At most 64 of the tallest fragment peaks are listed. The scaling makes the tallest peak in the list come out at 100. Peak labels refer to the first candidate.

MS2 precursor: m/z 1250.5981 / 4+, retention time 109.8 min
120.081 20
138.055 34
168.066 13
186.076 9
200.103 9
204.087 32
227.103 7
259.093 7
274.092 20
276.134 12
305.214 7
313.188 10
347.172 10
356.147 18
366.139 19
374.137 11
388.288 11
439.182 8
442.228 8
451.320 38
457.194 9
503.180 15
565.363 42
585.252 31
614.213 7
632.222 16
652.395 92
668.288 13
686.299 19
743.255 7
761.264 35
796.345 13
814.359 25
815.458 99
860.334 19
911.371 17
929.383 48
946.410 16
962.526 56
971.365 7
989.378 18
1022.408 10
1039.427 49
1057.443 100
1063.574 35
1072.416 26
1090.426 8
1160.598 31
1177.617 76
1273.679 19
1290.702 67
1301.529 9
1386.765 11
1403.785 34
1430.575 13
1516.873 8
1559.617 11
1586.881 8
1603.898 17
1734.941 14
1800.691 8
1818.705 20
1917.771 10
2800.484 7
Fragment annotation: [(120.081, "Imm-F"), (200.103, "int QA"), (227.103, "b_2"), (259.093, "int EE"), (276.134, "int FQ"), (305.214, "intact tag"), (313.188, "int IAQ"), (347.172, "int AFQ"), (356.147, "b_3"), (374.137, "int PM(ox)E"), (439.182, "b_4-H2O"), (442.228, "int QAEI"), (451.320, "y_1"), (457.194, "b_4"), (503.180, "int PM(ox)EE"), (565.363, "y_2"), (585.252, "b_5"), (632.222, "int PM(ox)EEE"), (652.395, "y_3"), (668.288, "b_6-H2O"), (686.299, "b_6"), (761.264, "int PM(ox)EEEE"), (796.345, "b_7-H2O"), (814.359, "b_7"), (815.458, "y_4"), (911.371, "b_8-H2O"), (929.383, "b_8"), (962.526, "y_5"), (1039.427, "b_9-H2O"), (1057.443, "b_9"), (1063.574, "y_6"), (1160.598, "y_7-NH3"), (1177.617, "y_7"), (1273.679, "y_8-NH3"), (1290.702, "y_8"), (1301.529, "b_11"), (1386.765, "y_9-NH3"), (1403.785, "y_9"), (1430.575, "b_12"), (1516.873, "y_10"), (1559.617, "b_13"), (1586.881, "y_11-NH3"), (1603.898, "y_11"), (1734.941, "y_12")]
ID: PEETQTQDQPM(ox)EEEEVETFAFQAEIAQLMSLIINTFYSNK(tmtpro), moderate, 80% / PEETQTQDQP(ox)MEEEEVETFAFQAEIAQLMSLIINTFYSNK(tmtpro), very weak, 15%
Same sequence; the site is what is uncertain.
Protein's organism: Rattus norvegicus
Neutral mass: 4998.363 Da

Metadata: Source species: Rattus norvegicus. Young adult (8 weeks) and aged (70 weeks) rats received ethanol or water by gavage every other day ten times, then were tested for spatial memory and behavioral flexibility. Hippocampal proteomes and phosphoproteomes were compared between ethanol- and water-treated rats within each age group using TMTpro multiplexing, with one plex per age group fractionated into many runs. The sample: material: hippocampus; time: young adult (8 weeks old at start); tmt mix: ethanol gavage and water gavage rats; fraction: 17. Proteins were digested with trypsin. MS used: Q Exactive HF.